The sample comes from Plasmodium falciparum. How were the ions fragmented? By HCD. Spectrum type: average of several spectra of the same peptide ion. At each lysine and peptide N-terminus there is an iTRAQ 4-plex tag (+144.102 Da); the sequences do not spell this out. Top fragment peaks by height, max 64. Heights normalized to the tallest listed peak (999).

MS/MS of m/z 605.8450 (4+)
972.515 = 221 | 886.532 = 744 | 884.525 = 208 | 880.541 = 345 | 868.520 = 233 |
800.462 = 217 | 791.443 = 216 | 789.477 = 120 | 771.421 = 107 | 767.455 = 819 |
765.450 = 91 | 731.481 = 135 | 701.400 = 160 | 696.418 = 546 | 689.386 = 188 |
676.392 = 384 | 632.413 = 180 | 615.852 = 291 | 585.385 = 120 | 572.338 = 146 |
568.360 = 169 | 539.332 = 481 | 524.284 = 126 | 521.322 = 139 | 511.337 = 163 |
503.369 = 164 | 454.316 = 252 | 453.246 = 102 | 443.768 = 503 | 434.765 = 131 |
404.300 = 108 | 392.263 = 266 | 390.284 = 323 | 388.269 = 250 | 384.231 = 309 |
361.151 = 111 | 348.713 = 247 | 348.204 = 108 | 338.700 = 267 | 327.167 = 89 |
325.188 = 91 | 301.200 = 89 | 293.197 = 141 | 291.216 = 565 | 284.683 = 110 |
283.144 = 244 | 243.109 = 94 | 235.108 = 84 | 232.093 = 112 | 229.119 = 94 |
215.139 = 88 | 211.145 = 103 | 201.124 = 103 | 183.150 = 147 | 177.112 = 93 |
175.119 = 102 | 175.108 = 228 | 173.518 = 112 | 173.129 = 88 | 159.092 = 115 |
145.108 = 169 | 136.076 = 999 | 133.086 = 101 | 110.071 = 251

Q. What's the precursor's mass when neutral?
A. 2419.351 Da, calculated as (m/z − 1.00728) × 4.

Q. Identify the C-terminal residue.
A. Lysine, written K.

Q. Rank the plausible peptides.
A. VPIGGQALYFSGSIPLHFTK
Conf.: very high, 99%

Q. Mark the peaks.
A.
291.216 → y1
392.263 → y2
539.332 → y3
676.392 → y4
338.700 → y4^2
789.477 → y5
886.532 → y6
443.768 → y6^2
572.338 → y9^2
615.852 → y10^2
689.386 → y11^2
454.316 → b3
511.337 → b4
568.360 → b5
696.418 → b6
767.455 → b7
880.541 → b8
521.322 → y3-18
868.520 → y6-18
434.765 → y6-18^2
173.129 → int. SI-28
183.150 → int. PI-28
201.124 → int. SI
211.145 → int. PI
232.093 → int. SGS
235.108 → int. FS
243.109 → int. GGQ
325.188 → int. PIGG
348.204 → int. PLH
453.246 → int. PIGGQ
524.284 → int. PIGGQA
110.071 → imm. H
136.076 → imm. Y
145.108 → intact tag

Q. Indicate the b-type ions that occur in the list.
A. b3, b4, b5, b6, b7 and b8.

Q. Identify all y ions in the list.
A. y1, y2, y3, y4, y5, y6, y9, y10 and y11.

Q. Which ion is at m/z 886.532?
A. m/z 886.532 is labelled y6, which refers to the last 6 residues (PLHFTK), charge 1+.